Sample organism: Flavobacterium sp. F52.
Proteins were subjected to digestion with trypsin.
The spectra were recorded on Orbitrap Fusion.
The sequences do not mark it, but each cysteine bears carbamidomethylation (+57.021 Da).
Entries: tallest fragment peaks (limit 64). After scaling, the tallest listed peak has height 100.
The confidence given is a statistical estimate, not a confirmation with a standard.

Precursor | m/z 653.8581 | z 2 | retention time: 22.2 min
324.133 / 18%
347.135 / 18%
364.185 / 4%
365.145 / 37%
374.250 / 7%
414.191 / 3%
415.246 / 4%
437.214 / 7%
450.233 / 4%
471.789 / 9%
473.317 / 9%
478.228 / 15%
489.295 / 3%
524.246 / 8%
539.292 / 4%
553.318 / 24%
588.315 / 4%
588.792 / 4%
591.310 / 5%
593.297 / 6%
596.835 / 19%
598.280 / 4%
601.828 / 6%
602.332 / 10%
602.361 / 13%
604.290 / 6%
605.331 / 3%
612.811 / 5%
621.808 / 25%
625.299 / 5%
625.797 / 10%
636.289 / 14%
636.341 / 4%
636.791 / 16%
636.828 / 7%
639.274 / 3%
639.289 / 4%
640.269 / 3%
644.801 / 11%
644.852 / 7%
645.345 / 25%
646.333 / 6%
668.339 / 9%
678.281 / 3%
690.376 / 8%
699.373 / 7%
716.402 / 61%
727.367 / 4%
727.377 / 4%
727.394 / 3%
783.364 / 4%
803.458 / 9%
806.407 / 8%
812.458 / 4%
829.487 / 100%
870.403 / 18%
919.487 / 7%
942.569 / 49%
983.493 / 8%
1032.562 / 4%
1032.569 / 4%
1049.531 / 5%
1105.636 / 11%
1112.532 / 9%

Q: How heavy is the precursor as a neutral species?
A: (m/z − 1.00728) × 2 = 1305.702 Da.

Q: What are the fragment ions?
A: {"347.14": "b3-H2O", "364.19": "SYI internal", "365.15": "b3", "374.25": "y3", "415.25": "y7 2+", "450.23": "a4", "471.79": "y8 2+", "473.32": "y4", "478.23": "b4", "553.32": "y9 2+", "591.31": "b5", "596.84": "y10 2+", "602.36": "y5", "644.85": "precursor-H2O 2+", "645.35": "precursor-NH3 2+", "699.37": "y6-NH3", "716.40": "y6", "812.46": "y7-NH3", "829.49": "y7", "942.57": "y8", "1105.64": "y9"}

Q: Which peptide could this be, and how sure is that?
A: {"NSYIINEVAKR": 0.99}

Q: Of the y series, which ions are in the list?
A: y3, y4, y5, y6, y7, y8, y9 and y10.

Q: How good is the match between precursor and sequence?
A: The error is -1.9 ppm relative to the theoretical m/z of 653.8593.